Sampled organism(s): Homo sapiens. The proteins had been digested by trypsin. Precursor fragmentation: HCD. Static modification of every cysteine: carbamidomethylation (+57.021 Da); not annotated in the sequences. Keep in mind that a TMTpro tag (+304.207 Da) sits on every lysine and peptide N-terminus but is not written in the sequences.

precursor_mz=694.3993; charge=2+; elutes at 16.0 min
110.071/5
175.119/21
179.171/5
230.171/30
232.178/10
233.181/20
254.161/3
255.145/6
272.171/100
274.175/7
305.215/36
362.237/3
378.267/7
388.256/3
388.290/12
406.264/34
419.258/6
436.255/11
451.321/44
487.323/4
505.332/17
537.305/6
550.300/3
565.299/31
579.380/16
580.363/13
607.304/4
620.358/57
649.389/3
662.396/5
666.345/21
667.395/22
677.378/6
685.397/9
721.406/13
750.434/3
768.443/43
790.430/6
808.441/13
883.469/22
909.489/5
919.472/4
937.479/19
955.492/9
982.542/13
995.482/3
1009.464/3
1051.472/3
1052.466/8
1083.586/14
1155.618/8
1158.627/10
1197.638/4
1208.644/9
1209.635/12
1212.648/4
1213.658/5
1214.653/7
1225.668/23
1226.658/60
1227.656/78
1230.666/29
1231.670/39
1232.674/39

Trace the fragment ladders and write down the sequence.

Neutral mass 1386.784 Da (precursor m/z 694.3993, 2+).

y ladder (C-terminus first), start = water + proton (19.018):
y1 451.321: +432.303 = K(+304.21)
y2 580.363: +129.042 = E
y3 667.395: +87.032 = S
y4 768.443: +101.048 = T
y5 883.469: +115.026 = D
y6 982.542: +99.073 = V
Remaining mass between the last y ion and MH+: 405.25 = T with the terminal +304.21

The b series goes from the N-terminus, and its starting value is a proton (1.007):
b1 406.264: +405.257 = T with the terminal +304.21
b2 505.332: +99.068 = V
b3 620.358: +115.026 = D
b4 721.406: +101.048 = T
b5 808.441: +87.035 = S
b6 937.479: +129.038 = E
Mass difference, last b ion to MH+ minus H2O: 432.30 = K(+304.21)

Answer: the peptide is TVDTSEK, with calculated mass 1386.785 Da.

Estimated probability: 99%
Fragment annotation: y1 451.321 | y2 580.363 | y3 667.395 | y4 768.443 | y5 883.469 | y6 982.542 | b1 406.264 | b2 505.332 | b3 620.358 | b4 721.406 | b5 808.441 | b6 937.479 | y3-H2O 649.389 | y4-H2O 750.434 | b2-H2O 487.323 | b5-H2O 790.430 | b6-H2O 919.472 | a1 378.267 | a6 909.489 | prec-H2O++ 685.397 | tag ion 305.215